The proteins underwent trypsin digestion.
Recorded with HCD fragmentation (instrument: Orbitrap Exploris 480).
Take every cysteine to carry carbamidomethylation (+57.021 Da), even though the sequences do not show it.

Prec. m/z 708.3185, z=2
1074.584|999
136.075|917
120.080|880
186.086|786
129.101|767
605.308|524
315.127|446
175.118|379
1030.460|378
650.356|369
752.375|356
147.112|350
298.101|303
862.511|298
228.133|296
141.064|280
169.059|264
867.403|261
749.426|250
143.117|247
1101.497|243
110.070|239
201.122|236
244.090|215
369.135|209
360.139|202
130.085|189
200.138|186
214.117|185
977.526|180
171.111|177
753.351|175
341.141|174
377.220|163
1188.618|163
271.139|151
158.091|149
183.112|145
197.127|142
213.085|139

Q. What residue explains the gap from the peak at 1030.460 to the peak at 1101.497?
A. Taking the difference yields 71.037, in agreement with alanine (A), residue mass 71.037.

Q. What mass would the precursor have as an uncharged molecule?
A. Evaluating 2 × (m/z − 1.00728) gives 1414.622 Da.

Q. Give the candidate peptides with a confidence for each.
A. ANEAYDFPMMVK - secure

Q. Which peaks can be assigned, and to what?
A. y1 at 147.112, y3 at 377.220, y5 at 605.308, y6 at 752.375, y7 at 867.403, y8 at 1030.460, y9 at 1101.497, b2 at 186.086, b3 at 315.127, y1-H2O at 129.101, y1-NH3 at 130.085, b2-NH3 at 169.059, b3-NH3 at 298.101, b4-NH3 at 369.135, a2 at 158.091, internal NE at 244.090, internal PMM at 360.139, Imm-F at 120.080, Imm-Y at 136.075
Probably mixed in: AGVNPDLVYQAIR [z=2] - y1 at 175.118, b3 at 228.133, y5 at 650.356, y6 at 749.426, y7 at 862.511, y8 at 977.526, y9 at 1074.584, y10 at 1188.618